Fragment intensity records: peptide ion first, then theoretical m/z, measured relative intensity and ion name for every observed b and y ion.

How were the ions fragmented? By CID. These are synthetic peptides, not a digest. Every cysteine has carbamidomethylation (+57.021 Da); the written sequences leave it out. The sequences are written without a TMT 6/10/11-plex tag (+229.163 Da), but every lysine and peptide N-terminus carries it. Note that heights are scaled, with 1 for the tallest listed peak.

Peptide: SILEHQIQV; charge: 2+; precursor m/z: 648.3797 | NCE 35
246.1448 0.040 [y_2]
359.2289 0.030 [y_3]
405.2396 0.090 [b_5^2+]
430.2863 0.020 [b_2]
469.2689 1.000 [b_6^2+]
487.2875 0.030 [y_4]
525.8109 0.800 [b_7^2+]
543.3704 0.040 [b_3]
589.8402 0.840 [b_8^2+]
624.3464 0.060 [y_5]
672.4130 0.120 [b_4]
753.3890 0.010 [y_6]
809.4719 0.190 [b_5]
866.4730 0.010 [y_7]
937.5305 0.180 [b_6]
1050.6145 0.200 [b_7]

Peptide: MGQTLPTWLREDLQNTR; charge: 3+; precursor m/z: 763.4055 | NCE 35
259.6377 0.010 [y_4^2+]
276.1666 0.020 [y_2]
361.2107 0.082 [b_1]
373.6932 0.031 [y_6^2+]
390.2096 0.020 [y_3]
418.2321 0.041 [b_2]
516.2651 0.020 [y_8^2+]
518.2681 0.071 [y_4]
546.2907 0.112 [b_3]
572.8071 0.031 [y_9^2+]
631.3522 1.000 [y_5]
647.3384 0.388 [b_4]
665.8467 0.051 [y_10^2+]
707.3973 0.173 [b_10^2+]
716.3706 0.102 [y_11^2+]
746.3792 0.143 [y_6]
771.9186 0.031 [b_11^2+]
821.4390 0.092 [y_13^2+]
829.4321 0.990 [b_12^2+]
857.4752 0.041 [b_6]
871.9628 0.112 [y_14^2+]
875.4218 0.133 [y_7]
885.9741 0.133 [b_13^2+]
935.9921 0.092 [y_15^2+]
950.0034 0.245 [b_14^2+]
958.5229 0.143 [b_7]
964.5029 0.398 [y_16^2+]
1007.0249 0.235 [b_15^2+]
1031.5228 0.071 [y_8]
1057.5487 0.245 [b_16^2+]
1144.6022 0.031 [b_8]
1257.6863 0.020 [b_9]

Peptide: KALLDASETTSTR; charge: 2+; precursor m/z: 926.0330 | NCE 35
464.2463 0.010 [y_4]
535.8524 0.020 [b_6^2+]
565.2940 0.120 [y_5]
579.3683 0.030 [b_7^2+]
587.4281 0.170 [b_1]
643.8896 0.060 [b_8^2+]
658.4652 0.110 [b_2]
694.3366 0.030 [y_6]
744.9373 0.030 [b_10^2+]
771.5493 0.150 [b_3]
781.3687 0.050 [y_7]
838.9772 0.130 [b_12^2+]
852.4058 1.000 [y_8]
884.6334 0.140 [b_4]
967.4327 0.110 [y_9]
999.6603 0.950 [b_5]
1070.6974 0.030 [b_6]
1080.5167 0.080 [y_10]
1157.7294 0.040 [b_7]
1193.6008 0.090 [y_11]
1264.6379 0.180 [y_12]
1286.7720 0.120 [b_8]
1387.8197 0.020 [b_9]
1575.8994 0.010 [b_11]
1676.9471 0.040 [b_12]

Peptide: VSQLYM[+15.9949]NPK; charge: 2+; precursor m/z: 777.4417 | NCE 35
329.2386 0.270 [b_1]
376.2757 0.160 [y_1]
416.2707 0.120 [b_2]
473.3285 1.000 [y_2]
544.3292 0.290 [b_3]
569.8101 0.050 [y_7^2+]
587.3714 0.230 [y_3]
613.3260 0.040 [y_8^2+]
657.4133 0.560 [b_4]
734.4068 0.200 [y_4]
820.4766 0.370 [b_5]
897.4702 0.350 [y_5]
967.5120 0.220 [b_6]
1010.5542 0.170 [y_6]
1081.5549 0.590 [b_7]
1138.6128 0.110 [y_7]
1178.6077 0.030 [b_8]
1225.6448 0.460 [y_8]

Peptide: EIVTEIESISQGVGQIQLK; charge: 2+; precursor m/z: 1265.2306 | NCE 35
359.2128 0.043 [b_1]
376.2757 0.118 [y_1]
472.2969 0.172 [b_2]
489.3598 0.140 [y_2]
571.3653 0.258 [b_3]
600.3691 0.065 [y_9^2+]
617.4184 0.280 [y_3]
672.4130 0.151 [b_4]
730.5024 0.172 [y_4]
801.4556 0.602 [b_5]
858.5610 0.097 [y_5]
914.5396 0.516 [b_6]
915.5825 0.893 [y_6]
1014.6509 0.161 [y_7]
1043.5822 0.709 [b_7]
1071.6724 0.699 [y_8]
1130.6143 0.430 [b_8]
1199.7310 0.194 [y_9]
1243.6982 0.118 [b_9]
1286.7629 1.000 [y_10]
1330.7303 0.204 [b_10]
1399.8470 0.226 [y_11]
1458.7889 0.140 [b_11]
1486.8790 0.462 [y_12]
1515.8104 0.140 [b_12]
1614.8788 0.312 [b_13]
1615.9216 0.559 [y_13]
1671.9003 0.054 [b_14]
1729.0057 0.215 [y_14]
1799.9589 0.108 [b_15]
1858.0483 0.075 [y_15]
1913.0428 0.108 [b_16]
1959.0959 0.151 [y_16]

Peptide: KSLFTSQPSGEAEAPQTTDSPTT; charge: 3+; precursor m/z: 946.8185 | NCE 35
318.1660 0.070 [y_3]
394.2757 0.020 [b_3^2+]
405.1980 0.030 [y_4]
467.8099 0.020 [b_4^2+]
518.3338 0.030 [b_5^2+]
520.2249 0.020 [y_5]
561.8498 0.050 [b_6^2+]
587.4281 0.020 [b_1]
621.2726 0.020 [y_6]
625.8791 0.280 [b_7^2+]
674.4601 0.020 [b_2]
717.9215 0.090 [b_9^2+]
722.3203 0.070 [y_7]
787.5442 0.020 [b_3]
810.9535 0.360 [b_11^2+]
846.4720 0.230 [b_12^2+]
850.3788 0.010 [y_8]
910.9933 1.000 [b_13^2+]
934.6126 0.020 [b_4]
946.5119 0.050 [b_14^2+]
947.4316 0.010 [y_9]
995.0383 0.010 [b_15^2+]
1018.4688 0.350 [y_10]
1035.6603 0.030 [b_5]
1059.0676 0.280 [b_16^2+]
1109.5914 0.200 [b_17^2+]
1122.6923 0.030 [b_6]
1147.5114 0.050 [y_11]
1160.1152 0.310 [b_18^2+]
1217.6288 0.330 [b_19^2+]
1218.5485 0.150 [y_12]
1250.7509 0.200 [b_7]
1261.1448 0.920 [b_20^2+]
1404.6125 0.010 [y_14]
1588.6973 0.060 [y_16]

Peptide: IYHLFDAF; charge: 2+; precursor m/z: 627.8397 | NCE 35
237.1234 0.026 [y_2]
343.2543 0.038 [b_1]
352.1503 0.013 [y_3]
378.7339 0.372 [b_4^2+]
452.2681 0.256 [b_5^2+]
499.2187 0.051 [y_4]
506.3176 0.090 [b_2]
509.7816 1.000 [b_6^2+]
545.3002 0.872 [b_7^2+]
612.3028 0.026 [y_5]
643.3765 0.308 [b_3]
749.3617 0.013 [y_6]
756.4606 0.244 [b_4]
903.5290 0.064 [b_5]
912.4250 0.026 [y_7]
1018.5559 0.013 [b_6]

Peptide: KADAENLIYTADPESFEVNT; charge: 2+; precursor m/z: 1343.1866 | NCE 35
587.4281 0.050 [b_1]
658.4652 0.030 [b_2]
773.4922 0.290 [b_3]
789.4506 0.040 [b_10^2+]
825.3625 0.020 [y_7]
844.5293 0.040 [b_4]
882.4826 0.390 [b_12^2+]
922.4153 0.310 [y_8]
973.5718 0.100 [b_5]
995.5303 0.070 [b_14^2+]
1037.4421 0.020 [y_9]
1039.0463 0.050 [b_15^2+]
1087.6147 0.110 [b_6]
1112.5806 0.040 [b_16^2+]
1177.1018 0.190 [b_17^2+]
1200.6989 0.290 [b_7]
1209.5270 0.030 [y_11]
1226.6360 0.130 [b_18^2+]
1283.6575 0.070 [b_19^2+]
1313.7830 0.500 [b_8]
1372.5903 0.040 [y_12]
1476.8462 0.380 [b_9]
1485.6744 0.010 [y_13]
1577.8939 0.120 [b_10]
1648.9310 0.160 [b_11]
1763.9580 1.000 [b_12]
1912.8811 0.010 [y_17]
1990.0533 0.040 [b_14]